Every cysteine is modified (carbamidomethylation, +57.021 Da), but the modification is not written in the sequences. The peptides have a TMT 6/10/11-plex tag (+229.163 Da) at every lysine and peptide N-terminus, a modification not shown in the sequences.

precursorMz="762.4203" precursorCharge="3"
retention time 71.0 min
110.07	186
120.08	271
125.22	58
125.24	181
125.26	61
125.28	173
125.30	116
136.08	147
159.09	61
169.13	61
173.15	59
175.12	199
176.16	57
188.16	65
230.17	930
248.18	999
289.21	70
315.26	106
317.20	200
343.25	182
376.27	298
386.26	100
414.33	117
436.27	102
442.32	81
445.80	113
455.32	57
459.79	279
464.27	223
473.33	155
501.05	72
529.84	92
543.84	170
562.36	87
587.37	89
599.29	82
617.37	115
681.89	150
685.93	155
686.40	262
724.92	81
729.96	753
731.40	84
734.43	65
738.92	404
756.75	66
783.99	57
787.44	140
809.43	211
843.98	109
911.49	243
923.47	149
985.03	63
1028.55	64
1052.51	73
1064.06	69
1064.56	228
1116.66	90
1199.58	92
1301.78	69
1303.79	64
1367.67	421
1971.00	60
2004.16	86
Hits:
1. SFPKPAFENPLYFNR	very strong
Mods: only the fixed ones; Molecular formula: C104[13C]8H163N23[15N]2O26; Error: -0.9 ppm; Bond coverage: 10 of 14; From protein: Mannose receptor, C type 1b (mrc1b, A0A8C5AJY3); Residues: 1377-1391; Taxon: Gadus morhua; Measured neutral mass: 2284.239 Da
Assigned peaks:
mz,ion
230.17,cleaved tag
1367.67,y11
738.92,b9^2
459.79,b4^2
120.08,immonium F
911.49,y13^2
464.27,b2
809.43,y6
317.20,b1
175.12,y1
543.84,b6^2
681.89,b8^2
923.47,y7
136.08,immonium Y
787.44,b10^2
617.37,b7^2
843.98,b11^2
436.27,a2
1199.58,y9
599.29,y4
1052.51,y8
289.21,a1
756.75,parent-NH3^3
985.03,y14^2

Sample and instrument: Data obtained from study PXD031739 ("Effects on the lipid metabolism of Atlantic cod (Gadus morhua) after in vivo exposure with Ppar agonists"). Origin (species): Gadus morhua. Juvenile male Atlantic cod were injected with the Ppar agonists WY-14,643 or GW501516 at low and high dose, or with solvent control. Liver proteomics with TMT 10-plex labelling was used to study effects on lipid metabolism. Conditions of this sample: material: liver. Proteins were proteolysed with trypsin. Mass spectrometer Q Exactive, fragmentation HCD.